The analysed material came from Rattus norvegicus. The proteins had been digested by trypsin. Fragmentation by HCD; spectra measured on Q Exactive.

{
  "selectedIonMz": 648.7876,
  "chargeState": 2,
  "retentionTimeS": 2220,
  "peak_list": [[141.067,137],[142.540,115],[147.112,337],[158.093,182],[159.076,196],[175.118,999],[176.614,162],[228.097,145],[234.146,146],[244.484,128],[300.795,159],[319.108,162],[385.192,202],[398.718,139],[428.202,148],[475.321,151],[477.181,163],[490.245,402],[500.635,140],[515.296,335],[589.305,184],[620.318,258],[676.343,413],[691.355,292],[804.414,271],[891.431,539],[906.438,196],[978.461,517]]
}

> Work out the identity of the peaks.
175.118	y1
490.245	y4
589.305	y5
676.343	y6
804.414	y7
891.431	y8
978.461	y9
159.076	b2
319.108	b3
158.093	y1-NH3
141.067	b2-H2O

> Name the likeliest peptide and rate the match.
* SAC(+57.02)SSQSVSPMR	99%

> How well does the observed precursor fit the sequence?
That is an error of +0.6 ppm, since the calculated m/z is 648.7872.

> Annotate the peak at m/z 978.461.
m/z 978.461: y9, the last 9 residues (SSQSVSPMR), charge 1+.

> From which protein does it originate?
Growth factor receptor-bound protein 14 (Grb14, O88900), residues 356 to 367.